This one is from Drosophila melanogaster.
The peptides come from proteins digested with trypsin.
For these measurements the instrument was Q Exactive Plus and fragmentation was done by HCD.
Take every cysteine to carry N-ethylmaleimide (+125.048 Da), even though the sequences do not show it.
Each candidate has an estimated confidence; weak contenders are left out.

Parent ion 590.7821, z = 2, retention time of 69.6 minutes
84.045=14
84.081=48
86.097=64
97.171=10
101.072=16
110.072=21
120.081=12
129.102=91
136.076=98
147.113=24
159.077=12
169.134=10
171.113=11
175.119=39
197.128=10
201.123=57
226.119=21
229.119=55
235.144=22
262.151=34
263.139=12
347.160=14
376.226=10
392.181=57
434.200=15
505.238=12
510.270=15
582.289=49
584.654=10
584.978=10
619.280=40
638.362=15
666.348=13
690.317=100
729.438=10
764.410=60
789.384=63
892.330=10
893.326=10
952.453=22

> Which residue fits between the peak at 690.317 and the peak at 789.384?
The difference is 99.067, which corresponds to valine (V), residue mass 99.068.

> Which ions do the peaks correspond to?
175.119 [y1] | 262.151 [y2] | 434.200 [y4] | 505.238 [y5] | 619.280 [y6] | 690.317 [y7] | 789.384 [y8] | 952.453 [y9] | 229.119 [b2] | 392.181 [b3] | 201.123 [a2] | 171.113 [int(VA)] | 235.144 [int(YV-CO)] | 263.139 [int(YV)] | 376.226 [int(LYV)] | 86.097 [imm L/I] | 136.076 [imm Y]

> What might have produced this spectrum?
DLYVANAGDSR
Assignment confidence: 0.99

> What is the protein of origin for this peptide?
Probable protein phosphatase CG10417 (CG10417, Q7K4Q5), residues 405 to 415.

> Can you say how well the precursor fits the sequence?
A theoretical m/z of 590.7833 puts the error at -2.0 ppm.

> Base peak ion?
m/z 690.317 represents y7, namely the last 7 residues (ANAGDSR), charge 1+.